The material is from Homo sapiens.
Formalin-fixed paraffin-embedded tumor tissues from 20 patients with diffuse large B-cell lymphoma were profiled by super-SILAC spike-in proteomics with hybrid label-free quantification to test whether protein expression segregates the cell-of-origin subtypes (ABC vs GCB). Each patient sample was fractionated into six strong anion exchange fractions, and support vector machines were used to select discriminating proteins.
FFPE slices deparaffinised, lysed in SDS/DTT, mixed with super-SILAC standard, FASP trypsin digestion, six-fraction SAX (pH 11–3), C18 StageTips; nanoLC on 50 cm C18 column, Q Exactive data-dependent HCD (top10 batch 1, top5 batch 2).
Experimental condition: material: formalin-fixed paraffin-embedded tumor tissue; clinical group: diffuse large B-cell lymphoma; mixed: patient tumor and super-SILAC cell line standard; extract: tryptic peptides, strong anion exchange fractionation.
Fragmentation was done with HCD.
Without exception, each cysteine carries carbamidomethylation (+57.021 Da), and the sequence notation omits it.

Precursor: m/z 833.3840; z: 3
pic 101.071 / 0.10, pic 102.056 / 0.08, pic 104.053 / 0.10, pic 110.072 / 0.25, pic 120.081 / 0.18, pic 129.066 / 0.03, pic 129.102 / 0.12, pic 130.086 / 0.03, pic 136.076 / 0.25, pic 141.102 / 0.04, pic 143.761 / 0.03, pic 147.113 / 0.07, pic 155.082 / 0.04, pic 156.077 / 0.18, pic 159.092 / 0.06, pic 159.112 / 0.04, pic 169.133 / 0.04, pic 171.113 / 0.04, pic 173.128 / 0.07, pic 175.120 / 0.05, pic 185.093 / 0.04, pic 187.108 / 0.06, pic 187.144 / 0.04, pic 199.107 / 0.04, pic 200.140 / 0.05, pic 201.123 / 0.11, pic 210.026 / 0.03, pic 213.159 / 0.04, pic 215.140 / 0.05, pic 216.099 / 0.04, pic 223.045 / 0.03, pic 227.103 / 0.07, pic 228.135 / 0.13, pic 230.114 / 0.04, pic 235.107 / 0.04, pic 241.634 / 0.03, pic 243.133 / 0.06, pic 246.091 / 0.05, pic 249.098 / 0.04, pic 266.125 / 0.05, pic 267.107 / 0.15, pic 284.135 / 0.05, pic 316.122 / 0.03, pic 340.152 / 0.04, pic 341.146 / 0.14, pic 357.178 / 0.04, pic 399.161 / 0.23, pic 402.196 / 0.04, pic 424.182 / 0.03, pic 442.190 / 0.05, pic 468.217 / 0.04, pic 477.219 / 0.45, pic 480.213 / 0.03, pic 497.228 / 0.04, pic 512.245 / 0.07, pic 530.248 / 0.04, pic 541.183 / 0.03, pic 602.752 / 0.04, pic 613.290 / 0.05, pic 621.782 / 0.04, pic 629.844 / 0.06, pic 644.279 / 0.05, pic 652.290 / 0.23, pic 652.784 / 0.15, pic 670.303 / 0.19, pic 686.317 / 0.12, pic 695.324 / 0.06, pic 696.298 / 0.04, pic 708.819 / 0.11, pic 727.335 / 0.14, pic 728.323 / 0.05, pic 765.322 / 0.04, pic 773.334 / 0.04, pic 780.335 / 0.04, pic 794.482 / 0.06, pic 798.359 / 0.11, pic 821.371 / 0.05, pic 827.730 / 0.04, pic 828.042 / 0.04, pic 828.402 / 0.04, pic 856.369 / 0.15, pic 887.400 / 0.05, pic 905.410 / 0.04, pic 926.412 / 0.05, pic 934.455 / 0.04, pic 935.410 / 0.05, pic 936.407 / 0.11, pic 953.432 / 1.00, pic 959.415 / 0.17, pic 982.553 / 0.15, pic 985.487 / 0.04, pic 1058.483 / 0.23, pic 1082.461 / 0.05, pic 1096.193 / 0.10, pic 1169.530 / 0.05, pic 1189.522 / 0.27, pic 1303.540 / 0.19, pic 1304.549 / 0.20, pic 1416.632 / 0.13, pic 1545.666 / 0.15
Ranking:
1. VSNTQYHEVMNLEPENTLDQH, 99%
Modifications: none
Formula: C105H160N30O39S
Error: +4.9 ppm
Observed mass: 2497.130 Da
Order not shown by the fragments: V1-S2, N3-T4, Y6-E8
Assignments: 156.077 [y1]; 284.135 [y2]; 399.161 [y3]; 512.245 [y4]; 613.290 [y5]; 727.335 [y6]; 856.369 [y7]; 953.432 [y8]; 477.219 [y8^2+]; 1082.461 [y9]; 187.108 [b2]; 402.196 [b4]; 530.248 [b5]; 959.415 [b8]; 480.213 [b8^2+]; 1058.483 [b9]; 1189.522 [b10]; 652.290 [b11^2+]; 1416.632 [b12]; 708.819 [b12^2+]; 266.125 [y2-H2O]; 267.107 [y2-NH3]; 935.410 [y8-H2O]; 936.407 [y8-NH3]; 468.217 [y8-H2O^2+]; 159.112 [a2]; 187.144 [int. TL-CO]; 199.107 [int. EP-CO]; 200.140 [int. NL-CO]; 215.140 [int. TL]; 216.099 [int. NT]; 227.103 [int. EP]; 228.135 [int. NL]; 230.114 [int. TQ]; 243.133 [int. LE]; 246.091 [int. MN]; 341.146 [int. PEN]; 442.190 [int. PENT]; 670.303 [int. PENTLD]; 101.071 [imm. Q]; 102.056 [imm. E]; 104.053 [imm. M]; 110.072 [imm. H]; 136.076 [imm. Y]